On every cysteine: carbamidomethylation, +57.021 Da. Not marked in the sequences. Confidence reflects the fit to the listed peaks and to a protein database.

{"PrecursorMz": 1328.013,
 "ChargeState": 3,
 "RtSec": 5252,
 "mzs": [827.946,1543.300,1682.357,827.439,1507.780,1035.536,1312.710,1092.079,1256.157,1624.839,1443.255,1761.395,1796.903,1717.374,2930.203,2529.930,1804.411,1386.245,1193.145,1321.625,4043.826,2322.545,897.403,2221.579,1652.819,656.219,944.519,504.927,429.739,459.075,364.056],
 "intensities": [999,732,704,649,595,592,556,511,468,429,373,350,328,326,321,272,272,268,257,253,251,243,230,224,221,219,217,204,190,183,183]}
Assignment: VFQSSANYAENFIQSIISTVEPAQRQEATLVVGGDGR
Match confidence: strong, 90%
Monoisotopic mass: 3980.9868 Da; Protein: Phosphoglucomutase-1 (PGM1, P36871); Species: Homo sapiens; Measured neutral mass: 3981.017 Da; Residues the ladder does not order: V1-Q3, A6-N7, Q14-I16, S18-E21, P22-E27, A28-V32, G33-R37
Fragment annotation: y16^2 827.439; y16^2 13C 827.946; b8 897.403; y10 944.519; y20^2 1035.536; y21^2 1092.079; y24^2 1256.157; y25^2 1312.710; y26^2 1386.245; y27^2 1443.255; y28^2 1507.780; y29^2 1543.300; y30^2 1624.839; y32^2 1717.374; b32^2 1761.395; y34^2 1804.411

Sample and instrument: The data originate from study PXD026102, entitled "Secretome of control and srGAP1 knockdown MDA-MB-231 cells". Derived from Homo sapiens. Conditions of this sample: strain: MDA-MB-231; material: conditioned medium (secretome); health: breast cancer; time: 48 h conditioning. Enzymatic digestion was performed using trypsin. The mass spectrometer used for acquisition was Q Exactive HF.